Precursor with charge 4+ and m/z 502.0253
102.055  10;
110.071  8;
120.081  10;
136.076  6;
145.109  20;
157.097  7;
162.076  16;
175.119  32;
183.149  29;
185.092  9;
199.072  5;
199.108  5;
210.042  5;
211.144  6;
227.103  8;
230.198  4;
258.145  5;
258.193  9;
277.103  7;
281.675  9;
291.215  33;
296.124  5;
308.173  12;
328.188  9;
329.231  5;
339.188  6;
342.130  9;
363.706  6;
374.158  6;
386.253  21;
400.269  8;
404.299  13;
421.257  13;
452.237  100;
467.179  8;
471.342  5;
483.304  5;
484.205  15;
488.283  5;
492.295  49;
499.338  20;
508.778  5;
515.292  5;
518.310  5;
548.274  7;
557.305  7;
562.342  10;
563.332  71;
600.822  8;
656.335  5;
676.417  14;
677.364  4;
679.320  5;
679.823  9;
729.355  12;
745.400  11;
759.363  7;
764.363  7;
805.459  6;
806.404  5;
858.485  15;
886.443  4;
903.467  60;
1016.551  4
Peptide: [iTRAQ4plex]-YLAALESPIPEDK[iTRAQ4plex]DR
Est. probability: 99%
Mods: an iTRAQ 4-plex tag on the N-terminus and an iTRAQ 4-plex tag on K13
Formula: C84[13C]6H145N21[15N]2O28
Explained intensity: 65%
Cleavages seen: 13 of 14
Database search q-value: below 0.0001
Protein: EF-hand domain-containing protein 1 (Efhc1, Q9D9T8)
Measured neutral mass: 2004.072 Da
Assignments:
102.055: imm. E
136.076: imm. Y
145.109: whole tag
157.097: int(SP-CO)
175.119: y1
183.149: int(PI-CO)
185.092: int(SP)
199.108: int(PE-CO)
211.144: int(PI)
227.103: int(PE)
281.675: y3++
308.173: b1
339.188: y4++
342.130: int(PED)
421.257: b2
452.237: y6++
492.295: b3
508.778: y7++
557.305: y8++
562.342: y3
563.332: b4
600.822: y9++
656.335: y10-H2O++
676.417: b5
677.364: y4
729.355: int(PEDK[iTRAQ4plex]D)
805.459: b6
858.485: b13++
886.443: y6-NH3
903.467: y6
1016.551: y7

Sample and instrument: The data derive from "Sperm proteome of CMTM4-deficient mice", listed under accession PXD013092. The origin of the sample is Mus musculus. Proteins were cut into peptides with trypsin. Instrument | Q Exactive.